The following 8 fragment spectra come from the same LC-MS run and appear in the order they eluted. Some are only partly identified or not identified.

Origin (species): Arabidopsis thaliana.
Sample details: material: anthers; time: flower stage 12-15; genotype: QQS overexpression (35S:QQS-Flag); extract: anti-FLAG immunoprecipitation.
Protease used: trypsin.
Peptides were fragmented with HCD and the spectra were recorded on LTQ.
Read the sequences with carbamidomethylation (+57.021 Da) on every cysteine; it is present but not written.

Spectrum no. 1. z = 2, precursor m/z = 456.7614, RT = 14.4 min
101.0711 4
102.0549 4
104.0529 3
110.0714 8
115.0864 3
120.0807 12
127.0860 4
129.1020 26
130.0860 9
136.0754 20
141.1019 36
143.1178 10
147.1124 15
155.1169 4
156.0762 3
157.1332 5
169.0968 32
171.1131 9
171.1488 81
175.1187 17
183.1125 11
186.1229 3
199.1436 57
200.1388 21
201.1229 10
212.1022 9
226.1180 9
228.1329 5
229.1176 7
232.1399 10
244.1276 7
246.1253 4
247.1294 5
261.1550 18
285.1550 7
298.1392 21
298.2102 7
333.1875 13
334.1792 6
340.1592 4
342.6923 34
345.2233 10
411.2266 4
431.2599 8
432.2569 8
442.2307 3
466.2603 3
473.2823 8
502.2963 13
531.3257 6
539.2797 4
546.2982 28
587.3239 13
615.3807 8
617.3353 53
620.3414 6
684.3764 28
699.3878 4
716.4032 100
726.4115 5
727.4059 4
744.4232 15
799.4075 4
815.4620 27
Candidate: PAEIAGINK
P(correct): 90%
Bonds covered: 8 of 8; Residues the ladder does not order: none
Labelled peaks:
101.0711 4 none
102.0549 4 immonium E
104.0529 3 none
110.0714 8 none
115.0864 3 none
120.0807 12 none
127.0860 4 none
129.1020 26 y1-H2O
130.0860 9 y1-NH3
136.0754 20 none
141.1019 36 a2
143.1178 10 none
147.1124 15 y1
155.1169 4 none
156.0762 3 none
157.1332 5 none
169.0968 32 b2
171.1131 9 none
171.1488 81 none
175.1187 17 none
183.1125 11 none
186.1229 3 none
199.1436 57 none
200.1388 21 none
201.1229 10 none
212.1022 9 none
226.1180 9 none
228.1329 5 none
229.1176 7 none
232.1399 10 none
244.1276 7 y2-NH3
246.1253 4 none
247.1294 5 none
261.1550 18 y2
285.1550 7 GIN internal
298.1392 21 b3
298.2102 7 none
333.1875 13 none
334.1792 6 none
340.1592 4 none
342.6923 34 none
345.2233 10 none
411.2266 4 b4
431.2599 8 y4
432.2569 8 none
442.2307 3 none
466.2603 3 none
473.2823 8 none
502.2963 13 y5
531.3257 6 none
539.2797 4 b6
546.2982 28 none
587.3239 13 none
615.3807 8 y6
617.3353 53 none
620.3414 6 none
684.3764 28 none
699.3878 4 none
716.4032 100 none
726.4115 5 y7-H2O
727.4059 4 none
744.4232 15 y7
799.4075 4 none
815.4620 27 y8

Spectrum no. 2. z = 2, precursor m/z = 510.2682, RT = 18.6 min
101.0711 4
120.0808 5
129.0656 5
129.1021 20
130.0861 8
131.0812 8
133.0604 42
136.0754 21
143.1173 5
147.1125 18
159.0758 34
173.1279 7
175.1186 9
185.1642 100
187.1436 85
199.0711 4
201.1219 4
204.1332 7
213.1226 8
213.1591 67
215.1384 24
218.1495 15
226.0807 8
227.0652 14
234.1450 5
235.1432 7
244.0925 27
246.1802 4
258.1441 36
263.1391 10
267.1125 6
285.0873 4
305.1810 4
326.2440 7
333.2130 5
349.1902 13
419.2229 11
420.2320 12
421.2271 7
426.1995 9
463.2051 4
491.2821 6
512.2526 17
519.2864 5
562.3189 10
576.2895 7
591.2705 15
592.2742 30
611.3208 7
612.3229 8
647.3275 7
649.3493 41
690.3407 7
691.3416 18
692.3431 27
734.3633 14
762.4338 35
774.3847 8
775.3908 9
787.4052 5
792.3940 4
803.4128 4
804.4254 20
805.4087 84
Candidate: TIASALCQR
P(correct): 90%
Bonds covered: 6 of 8; Residues the ladder does not order: T1-I2, C7-Q8
Labelled peaks:
101.0711 4 immonium Q
120.0808 5 none
129.0656 5 none
129.1021 20 none
130.0861 8 none
131.0812 8 none
133.0604 42 none
136.0754 21 none
143.1173 5 none
147.1125 18 none
159.0758 34 none
173.1279 7 none
175.1186 9 y1
185.1642 100 none
187.1436 85 a2
199.0711 4 none
201.1219 4 none
204.1332 7 none
213.1226 8 none
213.1591 67 none
215.1384 24 b2
218.1495 15 none
226.0807 8 none
227.0652 14 none
234.1450 5 none
235.1432 7 none
244.0925 27 none
246.1802 4 none
258.1441 36 none
263.1391 10 none
267.1125 6 none
285.0873 4 none
305.1810 4 none
326.2440 7 none
333.2130 5 none
349.1902 13 none
419.2229 11 none
420.2320 12 none
421.2271 7 none
426.1995 9 none
463.2051 4 y3
491.2821 6 none
512.2526 17 none
519.2864 5 none
562.3189 10 none
576.2895 7 y4
591.2705 15 none
592.2742 30 none
611.3208 7 none
612.3229 8 none
647.3275 7 y5
649.3493 41 none
690.3407 7 none
691.3416 18 none
692.3431 27 none
734.3633 14 y6
762.4338 35 none
774.3847 8 none
775.3908 9 none
787.4052 5 none
792.3940 4 none
803.4128 4 none
804.4254 20 none
805.4087 84 none

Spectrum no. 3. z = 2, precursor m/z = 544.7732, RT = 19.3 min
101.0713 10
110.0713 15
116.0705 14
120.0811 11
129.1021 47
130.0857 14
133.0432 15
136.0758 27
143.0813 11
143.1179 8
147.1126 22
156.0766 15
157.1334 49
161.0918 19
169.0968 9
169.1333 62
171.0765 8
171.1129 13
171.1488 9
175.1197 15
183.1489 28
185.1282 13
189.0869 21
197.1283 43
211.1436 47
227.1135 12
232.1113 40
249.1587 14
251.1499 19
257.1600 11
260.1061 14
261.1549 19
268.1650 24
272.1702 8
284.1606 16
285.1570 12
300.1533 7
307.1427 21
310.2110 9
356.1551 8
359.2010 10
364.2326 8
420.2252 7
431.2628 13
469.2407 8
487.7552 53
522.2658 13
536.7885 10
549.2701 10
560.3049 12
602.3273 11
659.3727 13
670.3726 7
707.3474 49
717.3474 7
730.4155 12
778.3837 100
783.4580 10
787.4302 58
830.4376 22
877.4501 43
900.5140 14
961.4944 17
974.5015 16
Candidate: AINSAYIEAH
P(correct): 65%
Other possibilities: APSCIEGGLGK (10%)
Different peptides fit this precursor.
Labelled peaks, taking the likeliest candidate:
101.0713 10 none
110.0713 15 immonium H
116.0705 14 none
120.0811 11 none
129.1021 47 none
130.0857 14 none
133.0432 15 none
136.0758 27 immonium Y
143.0813 11 none
143.1179 8 none
147.1126 22 none
156.0766 15 y1
157.1334 49 a2
161.0918 19 none
169.0968 9 none
169.1333 62 none
171.0765 8 none
171.1129 13 none
171.1488 9 none
175.1197 15 none
183.1489 28 none
185.1282 13 b2
189.0869 21 none
197.1283 43 none
211.1436 47 none
227.1135 12 y2
232.1113 40 none
249.1587 14 none
251.1499 19 none
257.1600 11 none
260.1061 14 none
261.1549 19 none
268.1650 24 none
272.1702 8 none
284.1606 16 none
285.1570 12 none
300.1533 7 none
307.1427 21 none
310.2110 9 none
356.1551 8 y3
359.2010 10 none
364.2326 8 none
420.2252 7 none
431.2628 13 none
469.2407 8 y4
487.7552 53 none
522.2658 13 none
536.7885 10 none
549.2701 10 none
560.3049 12 none
602.3273 11 none
659.3727 13 none
670.3726 7 none
707.3474 49 none
717.3474 7 none
730.4155 12 none
778.3837 100 none
783.4580 10 none
787.4302 58 none
830.4376 22 none
877.4501 43 none
900.5140 14 none
961.4944 17 none
974.5015 16 none

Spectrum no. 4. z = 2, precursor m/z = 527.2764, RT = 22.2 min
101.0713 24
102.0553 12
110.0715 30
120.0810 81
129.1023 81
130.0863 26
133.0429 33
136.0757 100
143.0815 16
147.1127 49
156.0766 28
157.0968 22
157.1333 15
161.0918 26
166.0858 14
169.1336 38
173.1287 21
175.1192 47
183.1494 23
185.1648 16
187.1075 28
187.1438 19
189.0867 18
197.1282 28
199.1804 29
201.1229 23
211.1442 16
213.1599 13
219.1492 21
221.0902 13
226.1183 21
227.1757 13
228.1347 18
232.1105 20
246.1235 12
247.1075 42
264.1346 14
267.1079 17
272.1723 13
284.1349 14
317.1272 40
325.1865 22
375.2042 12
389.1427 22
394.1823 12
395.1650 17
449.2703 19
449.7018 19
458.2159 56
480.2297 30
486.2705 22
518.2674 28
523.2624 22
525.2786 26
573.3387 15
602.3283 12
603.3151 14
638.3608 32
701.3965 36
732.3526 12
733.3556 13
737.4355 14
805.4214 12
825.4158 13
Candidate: VGCVLLQQH
P(correct): 99%
Bonds covered: 6 of 8; Residues the ladder does not order: V1-G2, L6-Q7
Labelled peaks:
101.0713 24 immonium Q
102.0553 12 none
110.0715 30 immonium H
120.0810 81 none
129.1023 81 a2
130.0863 26 none
133.0429 33 immonium C(cam)
136.0757 100 none
143.0815 16 none
147.1127 49 none
156.0766 28 y1
157.0968 22 b2
157.1333 15 none
161.0918 26 none
166.0858 14 none
169.1336 38 none
173.1287 21 none
175.1192 47 none
183.1494 23 none
185.1648 16 none
187.1075 28 none
187.1438 19 none
189.0867 18 none
197.1282 28 none
199.1804 29 none
201.1229 23 none
211.1442 16 none
213.1599 13 none
219.1492 21 none
221.0902 13 none
226.1183 21 none
227.1757 13 none
228.1347 18 none
232.1105 20 none
246.1235 12 none
247.1075 42 none
264.1346 14 none
267.1079 17 y2-NH3
272.1723 13 none
284.1349 14 y2
317.1272 40 b3
325.1865 22 none
375.2042 12 none
389.1427 22 none
394.1823 12 y3-H2O
395.1650 17 y3-NH3
449.2703 19 none
449.7018 19 none
458.2159 56 none
480.2297 30 none
486.2705 22 CVLL internal
518.2674 28 prec-H2O++
523.2624 22 none
525.2786 26 y4
573.3387 15 none
602.3283 12 none
603.3151 14 none
638.3608 32 y5
701.3965 36 none
732.3526 12 none
733.3556 13 none
737.4355 14 y6
805.4214 12 none
825.4158 13 none

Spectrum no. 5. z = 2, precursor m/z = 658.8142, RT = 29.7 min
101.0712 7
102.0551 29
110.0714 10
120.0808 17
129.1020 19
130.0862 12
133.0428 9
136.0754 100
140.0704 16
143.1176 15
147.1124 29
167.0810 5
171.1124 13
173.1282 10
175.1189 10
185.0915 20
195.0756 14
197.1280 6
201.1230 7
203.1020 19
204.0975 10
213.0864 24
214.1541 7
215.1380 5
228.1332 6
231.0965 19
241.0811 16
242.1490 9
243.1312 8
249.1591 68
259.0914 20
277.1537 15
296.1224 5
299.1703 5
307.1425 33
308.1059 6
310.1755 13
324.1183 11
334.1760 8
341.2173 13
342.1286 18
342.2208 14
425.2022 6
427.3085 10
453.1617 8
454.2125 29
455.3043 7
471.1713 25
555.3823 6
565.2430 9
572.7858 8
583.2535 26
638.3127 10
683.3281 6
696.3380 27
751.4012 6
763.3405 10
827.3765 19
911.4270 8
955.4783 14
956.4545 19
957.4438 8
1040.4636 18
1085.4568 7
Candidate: YIECINVDYK
P(correct): 98%
Bonds covered: 7 of 9; Residues the ladder does not order: Y1-I2, N6-V7
Labelled peaks:
101.0712 7 none
102.0551 29 immonium E
110.0714 10 none
120.0808 17 none
129.1020 19 y1-H2O
130.0862 12 y1-NH3
133.0428 9 immonium C(cam)
136.0754 100 immonium Y
140.0704 16 none
143.1176 15 none
147.1124 29 y1
167.0810 5 none
171.1124 13 none
173.1282 10 none
175.1189 10 none
185.0915 20 none
195.0756 14 none
197.1280 6 none
201.1230 7 none
203.1020 19 none
204.0975 10 none
213.0864 24 none
214.1541 7 none
215.1380 5 none
228.1332 6 none
231.0965 19 none
241.0811 16 none
242.1490 9 none
243.1312 8 none
249.1591 68 a2
259.0914 20 none
277.1537 15 b2
296.1224 5 none
299.1703 5 none
307.1425 33 none
308.1059 6 none
310.1755 13 y2
324.1183 11 none
334.1760 8 none
341.2173 13 none
342.1286 18 none
342.2208 14 none
425.2022 6 y3
427.3085 10 none
453.1617 8 none
454.2125 29 none
455.3043 7 none
471.1713 25 none
555.3823 6 none
565.2430 9 none
572.7858 8 none
583.2535 26 none
638.3127 10 y5
683.3281 6 none
696.3380 27 none
751.4012 6 y6
763.3405 10 none
827.3765 19 none
911.4270 8 y7
955.4783 14 none
956.4545 19 none
957.4438 8 none
1040.4636 18 y8
1085.4568 7 none

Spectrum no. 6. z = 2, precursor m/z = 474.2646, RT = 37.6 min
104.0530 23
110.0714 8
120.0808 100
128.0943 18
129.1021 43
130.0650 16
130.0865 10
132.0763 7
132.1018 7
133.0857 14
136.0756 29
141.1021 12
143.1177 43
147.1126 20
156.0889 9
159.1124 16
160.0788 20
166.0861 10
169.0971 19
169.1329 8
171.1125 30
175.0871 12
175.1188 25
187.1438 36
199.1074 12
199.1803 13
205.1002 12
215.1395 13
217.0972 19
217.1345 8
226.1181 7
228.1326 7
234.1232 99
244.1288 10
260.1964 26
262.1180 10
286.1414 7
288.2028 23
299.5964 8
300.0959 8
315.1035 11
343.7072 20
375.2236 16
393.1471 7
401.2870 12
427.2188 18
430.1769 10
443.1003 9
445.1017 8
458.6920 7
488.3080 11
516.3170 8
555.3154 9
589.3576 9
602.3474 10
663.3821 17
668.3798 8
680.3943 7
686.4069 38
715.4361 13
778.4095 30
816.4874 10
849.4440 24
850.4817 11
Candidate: MTINLDLK
P(correct): 90%
Bonds covered: 7 of 7; Residues the ladder does not order: none
Labelled peaks:
104.0530 23 immonium M
110.0714 8 none
120.0808 100 none
128.0943 18 none
129.1021 43 y1-H2O
130.0650 16 none
130.0865 10 y1-NH3
132.0763 7 none
132.1018 7 none
133.0857 14 none
136.0756 29 none
141.1021 12 none
143.1177 43 none
147.1126 20 y1
156.0889 9 none
159.1124 16 none
160.0788 20 none
166.0861 10 none
169.0971 19 none
169.1329 8 none
171.1125 30 none
175.0871 12 none
175.1188 25 none
187.1438 36 none
199.1074 12 none
199.1803 13 none
205.1002 12 a2
215.1395 13 none
217.0972 19 none
217.1345 8 none
226.1181 7 none
228.1326 7 none
234.1232 99 none
244.1288 10 none
260.1964 26 y2
262.1180 10 none
286.1414 7 none
288.2028 23 none
299.5964 8 none
300.0959 8 none
315.1035 11 none
343.7072 20 none
375.2236 16 y3
393.1471 7 none
401.2870 12 none
427.2188 18 none
430.1769 10 none
443.1003 9 none
445.1017 8 none
458.6920 7 none
488.3080 11 y4
516.3170 8 none
555.3154 9 none
589.3576 9 none
602.3474 10 y5
663.3821 17 none
668.3798 8 none
680.3943 7 none
686.4069 38 none
715.4361 13 y6
778.4095 30 none
816.4874 10 y7
849.4440 24 none
850.4817 11 none

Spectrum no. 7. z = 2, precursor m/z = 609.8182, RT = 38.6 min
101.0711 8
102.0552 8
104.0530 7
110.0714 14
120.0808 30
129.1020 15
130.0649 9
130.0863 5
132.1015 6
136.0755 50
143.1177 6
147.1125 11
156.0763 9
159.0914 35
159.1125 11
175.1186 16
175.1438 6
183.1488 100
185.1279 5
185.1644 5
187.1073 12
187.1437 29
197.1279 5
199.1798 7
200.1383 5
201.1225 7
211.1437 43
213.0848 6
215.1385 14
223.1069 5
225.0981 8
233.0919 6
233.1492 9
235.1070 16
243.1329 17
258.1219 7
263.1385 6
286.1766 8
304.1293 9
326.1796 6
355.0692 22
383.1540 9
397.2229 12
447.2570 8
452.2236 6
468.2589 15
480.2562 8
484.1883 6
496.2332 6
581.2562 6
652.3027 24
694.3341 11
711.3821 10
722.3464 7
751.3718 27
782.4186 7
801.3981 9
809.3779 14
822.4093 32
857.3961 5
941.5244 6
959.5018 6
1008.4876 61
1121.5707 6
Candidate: PIWAVAENYR
P(correct): 99%
Bonds covered: 7 of 9; Residues the ladder does not order: A6-E7, N8-Y9
Labelled peaks:
101.0711 8 none
102.0552 8 immonium E
104.0530 7 none
110.0714 14 none
120.0808 30 none
129.1020 15 none
130.0649 9 none
130.0863 5 none
132.1015 6 none
136.0755 50 immonium Y
143.1177 6 none
147.1125 11 none
156.0763 9 none
159.0914 35 immonium W
159.1125 11 none
175.1186 16 y1
175.1438 6 none
183.1488 100 a2
185.1279 5 none
185.1644 5 none
187.1073 12 none
187.1437 29 none
197.1279 5 none
199.1798 7 none
200.1383 5 none
201.1225 7 none
211.1437 43 b2
213.0848 6 none
215.1385 14 none
223.1069 5 none
225.0981 8 none
233.0919 6 none
233.1492 9 none
235.1070 16 none
243.1329 17 none
258.1219 7 WA internal
263.1385 6 none
286.1766 8 none
304.1293 9 none
326.1796 6 none
355.0692 22 none
383.1540 9 none
397.2229 12 b3
447.2570 8 none
452.2236 6 y3
468.2589 15 b4
480.2562 8 none
484.1883 6 none
496.2332 6 y8-NH3++
581.2562 6 none
652.3027 24 y5
694.3341 11 none
711.3821 10 none
722.3464 7 none
751.3718 27 y6
782.4186 7 none
801.3981 9 none
809.3779 14 none
822.4093 32 y7
857.3961 5 none
941.5244 6 none
959.5018 6 none
1008.4876 61 y8
1121.5707 6 y9

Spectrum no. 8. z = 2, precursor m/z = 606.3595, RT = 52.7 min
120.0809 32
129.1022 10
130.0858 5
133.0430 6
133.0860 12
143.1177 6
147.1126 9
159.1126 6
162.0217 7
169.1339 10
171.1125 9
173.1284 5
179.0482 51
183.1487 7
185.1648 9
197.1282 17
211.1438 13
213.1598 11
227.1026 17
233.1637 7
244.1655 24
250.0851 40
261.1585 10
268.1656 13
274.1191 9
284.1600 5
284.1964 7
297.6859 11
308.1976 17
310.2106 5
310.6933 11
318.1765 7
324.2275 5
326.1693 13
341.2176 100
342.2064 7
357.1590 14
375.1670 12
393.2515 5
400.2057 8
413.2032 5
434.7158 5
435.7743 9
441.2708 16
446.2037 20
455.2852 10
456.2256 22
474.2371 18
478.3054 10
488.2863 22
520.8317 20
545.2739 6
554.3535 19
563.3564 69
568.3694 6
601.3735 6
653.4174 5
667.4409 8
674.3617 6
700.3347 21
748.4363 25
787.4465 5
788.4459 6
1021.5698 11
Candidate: IVVELIVPVAC
P(correct): 99%
Bonds covered: 7 of 10; Residues the ladder does not order: I1-V2, V3-E4, P8-V9
Labelled peaks:
120.0809 32 none
129.1022 10 none
130.0858 5 none
133.0430 6 immonium C(cam)
133.0860 12 none
143.1177 6 none
147.1126 9 none
159.1126 6 none
162.0217 7 none
169.1339 10 none
171.1125 9 none
173.1284 5 none
179.0482 51 y1
183.1487 7 none
185.1648 9 a2
197.1282 17 none
211.1438 13 none
213.1598 11 b2
227.1026 17 none
233.1637 7 none
244.1655 24 none
250.0851 40 y2
261.1585 10 none
268.1656 13 none
274.1191 9 none
284.1600 5 none
284.1964 7 none
297.6859 11 none
308.1976 17 none
310.2106 5 none
310.6933 11 none
318.1765 7 none
324.2275 5 none
326.1693 13 none
341.2176 100 none
342.2064 7 none
357.1590 14 none
375.1670 12 none
393.2515 5 none
400.2057 8 none
413.2032 5 none
434.7158 5 none
435.7743 9 none
441.2708 16 b4
446.2037 20 y4
455.2852 10 none
456.2256 22 none
474.2371 18 none
478.3054 10 none
488.2863 22 none
520.8317 20 none
545.2739 6 y5
554.3535 19 b5
563.3564 69 none
568.3694 6 none
601.3735 6 none
653.4174 5 none
667.4409 8 b6
674.3617 6 none
700.3347 21 none
748.4363 25 none
787.4465 5 none
788.4459 6 none
1021.5698 11 none